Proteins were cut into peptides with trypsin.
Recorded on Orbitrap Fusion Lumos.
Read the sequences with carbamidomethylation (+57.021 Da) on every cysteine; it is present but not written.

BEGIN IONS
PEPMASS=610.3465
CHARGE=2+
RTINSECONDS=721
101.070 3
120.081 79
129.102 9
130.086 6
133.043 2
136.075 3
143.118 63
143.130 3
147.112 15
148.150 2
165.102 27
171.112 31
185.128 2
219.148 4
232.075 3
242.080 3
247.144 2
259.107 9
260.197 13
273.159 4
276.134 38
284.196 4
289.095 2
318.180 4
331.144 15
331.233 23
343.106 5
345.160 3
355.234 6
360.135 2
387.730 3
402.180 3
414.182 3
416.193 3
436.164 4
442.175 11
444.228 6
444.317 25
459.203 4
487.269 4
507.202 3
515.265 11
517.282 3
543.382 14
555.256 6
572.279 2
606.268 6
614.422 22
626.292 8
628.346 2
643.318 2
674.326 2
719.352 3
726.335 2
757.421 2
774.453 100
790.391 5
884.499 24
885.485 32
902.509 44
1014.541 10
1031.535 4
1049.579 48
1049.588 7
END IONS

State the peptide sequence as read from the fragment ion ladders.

A neutral mass of 1218.678 Da follows from the precursor at m/z 610.3465 with charge 2+.

For the y series, read from the C-terminus and start from water plus a proton (19.018):
y1 147.112: +128.094 = K
y2 260.197: +113.085 = L/I
y3 331.233: +71.036 = A
y4 444.317: +113.084 = L/I
y5 543.382: +99.065 = V
y6 614.422: +71.040 = A
y7 774.453: +160.031 = C(+57.02)
y8 902.509: +128.056 = Q
y9 1049.579: +147.070 = F
Whole peptide (MH+) minus the last y ion: 170.11 = a gap, perhaps A + V, or G + L/I

Reading from the N-terminal end, the b series starts at a proton (1.007):
b2 171.112: +170.105 = a gap, perhaps A + V, or G + L/I
b3 318.180: +147.068 = F
b5 606.268: +288.088 = a gap, perhaps C(+57.02) + Q

That gives [gap 170.105]FQCAVLALK; these steps do not settle the rest. Mass does not tell L from I, so L stands for either.

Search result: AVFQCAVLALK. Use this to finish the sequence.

- AV: calculated 170.106, observed 170.105
Peptide mass: 1218.679 Da (calculated).

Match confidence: very high, 99%
Annotated peaks:
147.112 → y1
260.197 → y2
331.233 → y3
444.317 → y4
543.382 → y5
614.422 → y6
774.453 → y7
387.730 → y7^2
902.509 → y8
1049.579 → y9
171.112 → b2
318.180 → b3
606.268 → b5
129.102 → y1-H2O
130.086 → y1-NH3
757.421 → y7-NH3
885.485 → y8-NH3
143.118 → a2
185.128 → int. LA
219.148 → int. VF-CO
232.075 → int. CA
247.144 → int. VF
276.134 → int. FQ
284.196 → int. AVL
289.095 → int. QC
331.144 → int. CAV
355.234 → int. AVLA
360.135 → int. QCA
436.164 → int. FQC
444.228 → int. CAVL
459.203 → int. QCAV
507.202 → int. FQCA
101.070 → immonium Q
120.081 → immonium F
133.043 → immonium C(cam)